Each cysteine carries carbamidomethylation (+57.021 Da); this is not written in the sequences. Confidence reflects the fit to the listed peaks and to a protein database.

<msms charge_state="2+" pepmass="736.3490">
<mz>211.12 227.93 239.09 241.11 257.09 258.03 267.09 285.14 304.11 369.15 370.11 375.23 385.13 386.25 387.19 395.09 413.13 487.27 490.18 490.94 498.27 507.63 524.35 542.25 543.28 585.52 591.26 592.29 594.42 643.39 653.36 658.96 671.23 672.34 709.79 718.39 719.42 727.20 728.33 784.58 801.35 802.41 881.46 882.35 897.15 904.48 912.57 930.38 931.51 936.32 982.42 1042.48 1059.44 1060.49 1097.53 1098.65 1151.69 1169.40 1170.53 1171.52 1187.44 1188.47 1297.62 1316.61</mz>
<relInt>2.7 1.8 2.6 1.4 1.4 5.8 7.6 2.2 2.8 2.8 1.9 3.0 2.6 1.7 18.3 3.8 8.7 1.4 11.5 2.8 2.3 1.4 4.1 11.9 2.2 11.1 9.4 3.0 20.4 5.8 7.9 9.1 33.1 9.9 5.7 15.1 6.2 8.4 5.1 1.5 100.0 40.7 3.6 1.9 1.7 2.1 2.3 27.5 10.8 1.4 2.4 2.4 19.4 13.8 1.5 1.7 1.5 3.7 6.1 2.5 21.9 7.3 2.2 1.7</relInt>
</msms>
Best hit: (+42.01)-LEQEEPLTDAER
Probability correct: 0.75
Close rivals: none
Labelled peaks: 257.09 [a2], 267.09 [b2-H2O], 285.14 [b2], 304.11 [y2], 375.23 [y3], 385.13 [a3], 395.09 [b3-H2O], 413.13 [b3], 490.18 [y4], 542.25 [b4], 543.28 [b4 isotope], 585.52 [y10-H2O++], 591.26 [y5], 592.29 [y5 isotope], 594.42 [y10++], 643.39 [a5], 653.36 [b5-H2O], 658.96 [y11++], 671.23 [b5], 672.34 [b5 isotope], 727.20 [precursor-H2O++], 801.35 [y7], 802.41 [y7 isotope], 881.46 [b7], 882.35 [b7 isotope], 930.38 [y8], 931.51 [y8 isotope], 982.42 [b8], 1042.48 [y9-NH3], 1059.44 [y9], 1060.49 [y9 isotope], 1097.53 [b9], 1169.40 [y10-H2O], 1170.53 [y10-NH3], 1171.52 [y10-NH3 isotope], 1187.44 [y10], 1188.47 [y10 isotope], 1297.62 [b11]

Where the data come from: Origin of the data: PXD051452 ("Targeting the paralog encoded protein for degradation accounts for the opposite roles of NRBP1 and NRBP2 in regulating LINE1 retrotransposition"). Species: Homo sapiens. The sample: strain: MCF-7; material: cells; extract: immunoprecipitate, in-gel trypsin digest. Peptides were generated by digestion with trypsin. Fragment tolerance: 0.5 m/z.